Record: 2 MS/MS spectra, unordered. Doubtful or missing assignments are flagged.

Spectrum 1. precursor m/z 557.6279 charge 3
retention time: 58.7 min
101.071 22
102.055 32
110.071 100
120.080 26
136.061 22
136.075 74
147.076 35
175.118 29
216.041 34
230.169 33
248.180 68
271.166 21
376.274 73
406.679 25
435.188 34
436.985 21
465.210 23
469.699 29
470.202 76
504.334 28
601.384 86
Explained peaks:
y1 +K(+229.16)	376.274
y2 +Q	504.334
y3 +P	601.384
b4++	406.679
b5++ +G	435.188
b6-H2O++	469.699
imm Q	101.071
imm H	110.071
imm Y	136.075
imm Y(ph)	216.041
tag ion	230.169
b6-H2O++ 13C	470.202
Top hit: (+229.16)-TTHY(+79.97)GSLPQK(+229.16) selected as M+1
Confidence in the match: likely
Other candidates: nothing close

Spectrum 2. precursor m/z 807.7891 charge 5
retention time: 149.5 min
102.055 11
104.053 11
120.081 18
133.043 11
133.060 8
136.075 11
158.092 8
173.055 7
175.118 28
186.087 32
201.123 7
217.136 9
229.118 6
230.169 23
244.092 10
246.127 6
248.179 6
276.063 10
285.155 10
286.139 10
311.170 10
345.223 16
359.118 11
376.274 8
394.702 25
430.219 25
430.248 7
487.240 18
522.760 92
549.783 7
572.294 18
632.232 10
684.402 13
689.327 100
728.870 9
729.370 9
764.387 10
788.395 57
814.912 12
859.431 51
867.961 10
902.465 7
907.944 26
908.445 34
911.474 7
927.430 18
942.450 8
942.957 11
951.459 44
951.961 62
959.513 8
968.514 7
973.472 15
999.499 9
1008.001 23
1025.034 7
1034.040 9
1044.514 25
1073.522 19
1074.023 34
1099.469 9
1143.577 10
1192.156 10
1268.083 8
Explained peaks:
y1 +R	175.118
y3 +AV	345.223
y6 +PLE	684.402
y7 +Y(+79.97)	927.430
y9 +GD	1099.469
y10++ +K(+229.16)	728.870
y11++ +A	764.387
y12++ +T	814.912
y14++ +GE	907.944
y15++ +S	951.459
y16++ +L	1008.001
y17++ +M	1073.522
b2 +(+229.16)-AE	430.248
b5 +GSD	689.327
b6 +V	788.395
b7 +A	859.431
b8 +N	973.472
b9 +A	1044.514
b10 +V	1143.577
y1-NH3	158.092
y15-H2O++	942.450
internal DG	173.055
internal AN	186.087
internal LS	201.123
internal LD	229.118
internal DGA	244.092
internal DC(+57.02)	276.063
internal VAN	285.155
internal DVA	286.139
internal DGAD	359.118
imm E	102.055
imm M	104.053
imm C(cam)	133.043
imm Y	136.075
tag ion	230.169
y10++ 13C	729.370
y14++ 13C	908.445
y15-H2O++ 13C	942.957
y15++ 13C	951.961
y17++ 13C	1074.023
Top hit: (+229.16)-AEGSDVANAVLDGADC(+57.02)IMLSGETAK(+229.16)GDY(+79.97)PLEAVR selected as M+2
Confidence in the match: near certain
Other candidates: nothing close

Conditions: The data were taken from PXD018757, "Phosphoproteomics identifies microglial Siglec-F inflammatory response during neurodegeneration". The biological material was derived from Mus musculus. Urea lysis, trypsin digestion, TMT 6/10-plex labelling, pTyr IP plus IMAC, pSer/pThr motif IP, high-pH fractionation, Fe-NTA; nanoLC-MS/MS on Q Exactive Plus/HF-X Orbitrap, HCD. Enzyme used for proteolysis: trypsin. The data were collected using HCD fragmentation.